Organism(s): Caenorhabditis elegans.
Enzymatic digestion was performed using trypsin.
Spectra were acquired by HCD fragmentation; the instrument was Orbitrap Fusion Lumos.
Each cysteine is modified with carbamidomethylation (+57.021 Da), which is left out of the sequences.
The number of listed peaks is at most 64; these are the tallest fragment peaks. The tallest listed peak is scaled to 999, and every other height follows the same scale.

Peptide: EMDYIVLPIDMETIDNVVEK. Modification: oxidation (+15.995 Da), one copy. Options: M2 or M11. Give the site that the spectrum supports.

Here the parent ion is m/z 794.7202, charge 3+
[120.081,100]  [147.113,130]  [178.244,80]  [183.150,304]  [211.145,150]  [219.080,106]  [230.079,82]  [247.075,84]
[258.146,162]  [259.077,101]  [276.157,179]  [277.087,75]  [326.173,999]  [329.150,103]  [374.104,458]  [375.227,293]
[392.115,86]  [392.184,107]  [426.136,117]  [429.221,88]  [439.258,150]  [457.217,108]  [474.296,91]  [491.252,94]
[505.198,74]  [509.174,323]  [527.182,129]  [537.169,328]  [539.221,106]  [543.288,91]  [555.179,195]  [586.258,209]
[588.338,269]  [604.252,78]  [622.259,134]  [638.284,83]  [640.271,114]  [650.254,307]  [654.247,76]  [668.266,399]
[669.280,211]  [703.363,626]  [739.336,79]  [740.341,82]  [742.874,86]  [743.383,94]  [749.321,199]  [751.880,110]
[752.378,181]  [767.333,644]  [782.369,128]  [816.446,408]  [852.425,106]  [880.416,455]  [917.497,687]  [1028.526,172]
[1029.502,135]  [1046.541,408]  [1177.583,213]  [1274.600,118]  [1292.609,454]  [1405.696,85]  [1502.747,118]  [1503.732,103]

M2 carries the modification: EM(+15.99)DYIVLPIDMETIDNVVEK. The fragment evidence, b6 at 767.333, b7 at 880.416 and y11 at 1292.609, agrees with M2 but not with M11.

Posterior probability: 99%
Explained peaks:
147.113 y1
183.150 internal LP-CO
211.145 internal LP
219.080 internal DM-CO
230.079 internal DN
247.075 internal DM
258.146 y2-H2O
259.077 b2-H2O
276.157 y2
277.087 b2
326.173 internal PID
329.150 internal DNV
374.104 b3-H2O
375.227 y3
392.115 b3
392.184 internal DYI
426.136 internal M(+15.99)DY
439.258 internal LPID
457.217 internal PIDM
474.296 y4
491.252 internal DYIV
527.182 a4
537.169 b4-H2O
539.221 internal M(+15.99)DYI
555.179 b4
586.258 internal PIDME
588.338 y5
640.271 a5
650.254 b5-H2O
668.266 b5
703.363 y6
739.336 a6
742.874 y13-H2O++
749.321 b6-H2O
751.880 y13++
752.378 y13++ isotope
767.333 b6
816.446 y7
852.425 a7
880.416 b7
917.497 y8
1028.526 y9-H2O
1046.541 y9
1177.583 y10
1274.600 y11-H2O
1292.609 y11
1405.696 y12
1502.747 y13